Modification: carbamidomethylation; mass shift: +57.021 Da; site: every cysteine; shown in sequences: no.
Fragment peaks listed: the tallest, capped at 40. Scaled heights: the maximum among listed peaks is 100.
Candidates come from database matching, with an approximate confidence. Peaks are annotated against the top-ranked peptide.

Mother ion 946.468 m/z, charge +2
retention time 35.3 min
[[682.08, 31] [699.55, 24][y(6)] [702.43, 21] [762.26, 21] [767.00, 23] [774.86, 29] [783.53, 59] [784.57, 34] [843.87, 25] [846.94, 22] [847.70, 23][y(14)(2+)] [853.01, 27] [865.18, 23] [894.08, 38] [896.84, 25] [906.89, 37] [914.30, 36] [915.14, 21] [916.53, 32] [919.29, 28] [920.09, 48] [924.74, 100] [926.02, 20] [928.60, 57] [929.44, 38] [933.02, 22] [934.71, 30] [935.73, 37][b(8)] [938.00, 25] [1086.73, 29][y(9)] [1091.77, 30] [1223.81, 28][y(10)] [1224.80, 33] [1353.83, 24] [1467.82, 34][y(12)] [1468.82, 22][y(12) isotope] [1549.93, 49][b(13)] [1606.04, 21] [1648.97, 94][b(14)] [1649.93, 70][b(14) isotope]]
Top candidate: TPLLDEHEEENLEVPK [99%]
Calculated mass: 1890.9211 Da
Matched intensity: 29%
Backbone bonds with an ion: 8 of 15
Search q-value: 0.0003
Order taken from the database: T1-P2, D5-E6, N11-E13, P15-K16

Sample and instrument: The biological source of the sample is Canis lupus familiaris. Sample conditions: treatment: GST-galectin 8 pull-down; extract: apical biotinylation and two-step affinity purification. Proteolysis: trypsin. Fragmentation was carried out by CID, with LTQ Orbitrap Elite as the instrument. The fragment scans are low resolution (about ±0.5 m/z).